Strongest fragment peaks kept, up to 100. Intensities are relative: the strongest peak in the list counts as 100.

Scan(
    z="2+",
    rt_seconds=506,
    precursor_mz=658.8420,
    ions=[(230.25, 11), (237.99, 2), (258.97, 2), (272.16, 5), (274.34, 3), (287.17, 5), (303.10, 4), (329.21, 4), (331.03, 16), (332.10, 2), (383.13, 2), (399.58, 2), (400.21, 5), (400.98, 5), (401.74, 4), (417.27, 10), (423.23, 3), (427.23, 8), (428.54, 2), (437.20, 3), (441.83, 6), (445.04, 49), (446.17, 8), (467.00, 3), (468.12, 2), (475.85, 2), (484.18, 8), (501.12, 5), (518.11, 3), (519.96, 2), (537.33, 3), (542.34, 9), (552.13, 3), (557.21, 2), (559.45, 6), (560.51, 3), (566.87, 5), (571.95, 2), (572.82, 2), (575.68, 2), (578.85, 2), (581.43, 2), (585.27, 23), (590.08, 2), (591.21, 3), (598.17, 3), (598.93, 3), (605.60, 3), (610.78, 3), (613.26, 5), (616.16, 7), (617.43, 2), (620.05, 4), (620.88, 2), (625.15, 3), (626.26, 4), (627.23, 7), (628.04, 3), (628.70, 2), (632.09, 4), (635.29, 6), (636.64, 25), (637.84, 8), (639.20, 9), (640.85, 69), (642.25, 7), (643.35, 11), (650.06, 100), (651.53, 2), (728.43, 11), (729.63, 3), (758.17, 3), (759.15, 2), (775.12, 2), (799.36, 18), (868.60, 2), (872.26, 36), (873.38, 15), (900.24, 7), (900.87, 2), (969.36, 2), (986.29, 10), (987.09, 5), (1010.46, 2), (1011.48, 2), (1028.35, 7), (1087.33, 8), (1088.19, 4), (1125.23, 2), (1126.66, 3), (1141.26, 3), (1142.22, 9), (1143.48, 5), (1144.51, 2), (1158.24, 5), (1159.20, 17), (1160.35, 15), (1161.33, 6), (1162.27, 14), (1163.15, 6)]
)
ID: (tmt)-TNPDAATQNR, near certain
PTMs: a TMT 6/10/11-plex tag on the N-terminus; Elemental formula: C50[13C]4H90N17[15N]O20; Precursor mass error: +0.8 ppm; Observed mass: 1315.669 Da
Peak identities: p-H2O++ at 650.06 | b2 at 445.04 | y8 at 872.26 | b6 at 799.36 | b1 at 331.03 | y8 M+1 at 873.38 | b5 at 728.43 | y9 at 986.29 | y3 or a2 at 417.27 | b9 at 1142.22 | b3 at 542.34 | b4-H2O at 639.20 | b2 M+1 at 446.17 | b2-H2O at 427.23 | y6-H2O at 642.25 | b7 at 900.24 | b8 at 1028.35 | y4-NH3 at 501.12 | a1 at 303.10 | y7-NH3 at 758.17 | y4 at 518.11 | y7 at 775.12 | b8-H2O at 1010.46

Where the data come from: Species listed for the study: Homo sapiens and Mus musculus. Experimental condition: material: hippocampus; tmt channels: Ubqln2 knockout and wild type littermates mixed; method: TMT10-plex SPS-MS3, Orbitrap Fusion; fraction: 6. Protease: trypsin. MS/MS fragmentation: CID. Fragment masses are of low resolution, good to about 0.5 m/z.